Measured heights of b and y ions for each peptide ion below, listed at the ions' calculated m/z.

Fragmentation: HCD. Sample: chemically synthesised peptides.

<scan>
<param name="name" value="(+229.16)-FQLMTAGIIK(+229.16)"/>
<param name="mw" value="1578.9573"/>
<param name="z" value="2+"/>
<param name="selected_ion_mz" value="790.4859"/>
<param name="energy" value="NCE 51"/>
<mz_array>376.28 377.24 489.36 505.30 602.44 618.38 659.47 730.50 749.42 850.47 921.51 978.53</mz_array>
<intensity_array>28 86 15 100 1 33 3 2 15 8 4 4</intensity_array>
<assignment>"y1" "b1" "y2" "b2" "y3" "b3" "y4" "y5" "b4" "b5" "b6" "b7"</assignment>
</scan>

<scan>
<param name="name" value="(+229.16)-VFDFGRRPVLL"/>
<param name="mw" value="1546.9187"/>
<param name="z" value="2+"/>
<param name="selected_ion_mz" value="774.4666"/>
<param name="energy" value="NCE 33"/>
<mz_array>245.19 329.24 441.31 476.31 479.30 536.82 554.32 591.33 597.41 602.84 610.35 652.38 708.92 738.40 951.52 957.60 1072.63 1107.63 1219.69</mz_array>
<intensity_array>3 15 4 4 46 2 37 100 13 1 4 12 32 4 4 61 3 2 4</intensity_array>
<assignment>"y2" "b1" "y4" "b2" "y8++" "y9++" "b7++" "b3" "y5" "b8++" "y10++" "b9++" "b10++" "b4" "b6" "y8" "y9" "b7" "y10"</assignment>
</scan>

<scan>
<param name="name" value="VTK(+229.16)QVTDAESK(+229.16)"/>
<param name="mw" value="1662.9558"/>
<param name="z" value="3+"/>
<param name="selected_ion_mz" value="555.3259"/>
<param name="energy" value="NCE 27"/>
<mz_array>201.12 343.72 376.28 393.26 440.23 443.78 463.31 501.30 536.81 558.38 592.35 601.33 663.39 686.44 732.43 778.41 785.51 879.46</mz_array>
<intensity_array>16 42 25 45 15 17 88 14 34 19 71 23 38 24 12 54 16 100</intensity_array>
<assignment>"b2" "b4++" "y1" "b5++" "y6++" "b6++" "y2" "b7++" "b8++" "b3" "y3" "b9++" "y4" "b4" "y9++" "y5" "b5" "y6"</assignment>
</scan>

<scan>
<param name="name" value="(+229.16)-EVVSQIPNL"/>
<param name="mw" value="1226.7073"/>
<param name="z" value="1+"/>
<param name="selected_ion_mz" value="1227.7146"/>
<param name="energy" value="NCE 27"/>
<mz_array>343.20 359.21 456.28 458.28 557.35 644.38 772.44 885.52 982.58 1096.62</mz_array>
<intensity_array>3 2 1 6 11 7 40 100 1 3</intensity_array>
<assignment>"y3" "b1" "y4" "b2" "b3" "b4" "b5" "b6" "b7" "b8"</assignment>
</scan>

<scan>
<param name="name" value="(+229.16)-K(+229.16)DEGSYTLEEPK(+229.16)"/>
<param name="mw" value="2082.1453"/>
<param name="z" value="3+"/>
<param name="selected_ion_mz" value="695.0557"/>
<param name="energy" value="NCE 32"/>
<mz_array>351.73 473.33 488.28 569.81 598.32 602.37 620.33 676.88 731.41 741.40 805.92 844.50</mz_array>
<intensity_array>29 100 14 29 14 14 71 43 29 71 57 14</intensity_array>
<assignment>"b2++" "y2" "b5++" "b6++" "y8++" "y3" "b7++" "b8++" "y4" "b9++" "b10++" "y5"</assignment>
</scan>

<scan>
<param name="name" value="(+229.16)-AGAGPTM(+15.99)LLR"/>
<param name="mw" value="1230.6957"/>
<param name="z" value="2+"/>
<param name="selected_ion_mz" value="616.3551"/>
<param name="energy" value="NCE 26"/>
<mz_array>175.12 288.20 301.21 358.23 401.29 429.27 486.29 548.32 583.34 684.39 746.42 803.44 831.42 874.48 931.50 944.51 1057.59</mz_array>
<intensity_array>100 8 48 15 10 34 21 3 7 15 8 21 31 5 38 30 38</intensity_array>
<assignment>"y1" "y2" "b1" "b2" "y3" "b3" "b4" "y4" "b5" "b6" "y6" "y7" "b7" "y8" "y9" "b8" "b9"</assignment>
</scan>

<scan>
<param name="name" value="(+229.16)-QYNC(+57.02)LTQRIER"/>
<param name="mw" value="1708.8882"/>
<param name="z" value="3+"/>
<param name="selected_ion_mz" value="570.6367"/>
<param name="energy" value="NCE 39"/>
<mz_array>175.12 287.18 304.16 351.21 358.23 401.73 417.25 458.27 521.29 538.29 595.31 635.34 647.33 676.84 701.41 703.87 768.40 795.37 802.45 908.45 1009.50</mz_array>
<intensity_array>100 3 11 5 38 3 14 5 27 8 9 51 23 21 2 8 38 31 6 6 2</intensity_array>
<assignment>"y1" "y4++" "y2" "y5++" "b1" "y6++" "y3" "y7++" "b2" "y8++" "y9++" "b3" "b8++" "y10++" "y5" "b9++" "b10++" "b4" "y6" "b5" "b6"</assignment>
</scan>

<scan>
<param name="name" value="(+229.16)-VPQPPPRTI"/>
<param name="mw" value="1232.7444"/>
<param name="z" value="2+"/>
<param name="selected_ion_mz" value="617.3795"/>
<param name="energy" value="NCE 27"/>
<mz_array>329.24 340.71 453.26 501.31 551.83 554.35 583.36 680.41 905.52</mz_array>
<intensity_array>100 2 7 7 3 14 2 16 55</intensity_array>
<assignment>"b1" "y6++" "y8++" "b7++" "b8++" "b3" "y5" "y6" "y8"</assignment>
</scan>

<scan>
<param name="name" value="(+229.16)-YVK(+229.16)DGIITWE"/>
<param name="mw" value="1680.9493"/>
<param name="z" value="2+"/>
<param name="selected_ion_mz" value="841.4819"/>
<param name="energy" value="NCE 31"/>
<mz_array>334.14 393.23 435.19 492.30 511.31 548.27 567.85 624.39 674.92 718.38 767.96 849.56 964.59 1021.61 1134.69 1190.66 1247.78 1289.73 1348.82</mz_array>
<intensity_array>16 9 7 5 10 2 58 95 100 2 29 2 9 2 8 3 8 2 3</intensity_array>
<assignment>"y2" "b1" "y3" "b2" "b5++" "y4" "b6++" "b7++" "b8++" "y6" "b9++" "b3" "b4" "b5" "b6" "y8" "b7" "y9" "b8"</assignment>
</scan>

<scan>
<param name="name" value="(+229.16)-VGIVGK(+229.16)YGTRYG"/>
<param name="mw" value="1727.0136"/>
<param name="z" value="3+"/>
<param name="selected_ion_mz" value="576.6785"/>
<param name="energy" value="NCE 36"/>
<mz_array>239.10 329.24 386.26 395.20 499.34 506.85 537.30 553.27 565.81 588.38 598.41 615.35 616.89 667.42 671.89 700.40 716.34 1130.62</mz_array>
<intensity_array>18 40 23 5 40 57 5 13 15 41 12 30 23 36 11 100 9 7</intensity_array>
<assignment>"y2" "b1" "b2" "y3" "b3" "b6++" "y7++" "y5" "y8++" "b7++" "b4" "y9++" "b8++" "b9++" "y10++" "y11++" "y6" "y8"</assignment>
</scan>

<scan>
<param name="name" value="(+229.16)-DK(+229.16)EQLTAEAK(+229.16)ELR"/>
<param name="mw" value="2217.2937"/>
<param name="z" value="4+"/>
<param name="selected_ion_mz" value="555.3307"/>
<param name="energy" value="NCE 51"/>
<mz_array>175.12 288.20 345.20 351.73 416.25 417.25 423.27 480.28 487.80 536.82 573.84 587.35 622.87 630.38 682.07 687.39 694.41 831.50 845.54 959.56 974.58 1045.62 1072.64 1146.67 1173.69 1259.75</mz_array>
<intensity_array>100 82 45 11 45 10 5 57 1 14 4 13 6 3 2 12 3 3 5 3 3 4 1 5 1 2</intensity_array>
<assignment>"y1" "y2" "b1" "b2++" "b3++" "y3" "y5++" "b4++" "y6++" "b5++" "y8++" "b6++" "b7++" "y9++" "b12+++" "b8++" "y10++" "b3" "y5" "b4" "y6" "y7" "b5" "y8" "b6" "y9"</assignment>
</scan>

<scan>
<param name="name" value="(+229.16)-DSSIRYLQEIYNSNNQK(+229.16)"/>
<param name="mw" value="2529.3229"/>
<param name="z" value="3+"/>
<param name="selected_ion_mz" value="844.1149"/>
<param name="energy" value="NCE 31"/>
<mz_array>345.20 376.28 394.73 504.33 596.83 618.38 661.35 717.89 732.42 799.42 819.45 856.45 933.50 956.98 1093.57 1096.56</mz_array>
<intensity_array>33 67 17 33 17 33 100 67 33 33 33 50 33 17 17 33</intensity_array>
<assignment>"b1" "y1" "b5++" "y2" "b8++" "y3" "b9++" "b10++" "y4" "b11++" "y5" "b12++" "y6" "b14++" "y16++" "y7"</assignment>
</scan>

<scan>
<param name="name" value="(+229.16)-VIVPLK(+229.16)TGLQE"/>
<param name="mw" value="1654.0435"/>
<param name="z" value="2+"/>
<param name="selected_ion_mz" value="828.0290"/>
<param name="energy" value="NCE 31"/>
<mz_array>276.12 329.24 442.32 541.39 547.27 554.90 557.84 605.42 607.37 633.93 690.47 751.53 754.50 904.53 1017.61 1108.79 1114.67 1213.74 1326.82</mz_array>
<intensity_array>3 64 65 100 2 20 10 15 1 11 33 4 45 5 2 2 49 11 11</intensity_array>
<assignment>"y2" "b1" "b2" "b3" "y5" "b6++" "y8++" "b7++" "y9++" "b8++" "b9++" "b5" "b10++" "y6" "y7" "b6" "y8" "y9" "y10"</assignment>
</scan>

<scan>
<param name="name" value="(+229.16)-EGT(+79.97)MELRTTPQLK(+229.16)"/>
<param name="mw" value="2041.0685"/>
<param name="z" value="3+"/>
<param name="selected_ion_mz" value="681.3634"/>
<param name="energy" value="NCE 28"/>
<mz_array>357.74 359.21 376.28 416.23 489.36 536.84 563.76 593.38 597.25 614.29 617.42 657.90 664.81 714.47 723.42 815.52 833.91 857.33 916.57</mz_array>
<intensity_array>15 7 13 1 4 8 12 100 8 4 3 12 24 35 77 3 2 15 4</intensity_array>
<assignment>"y4++" "b1" "y1" "b2" "y2" "y7++" "b7++" "y8++" "b3" "b8++" "y3" "y9++" "b9++" "y4" "y10++" "y5" "b12++" "b5" "y6"</assignment>
</scan>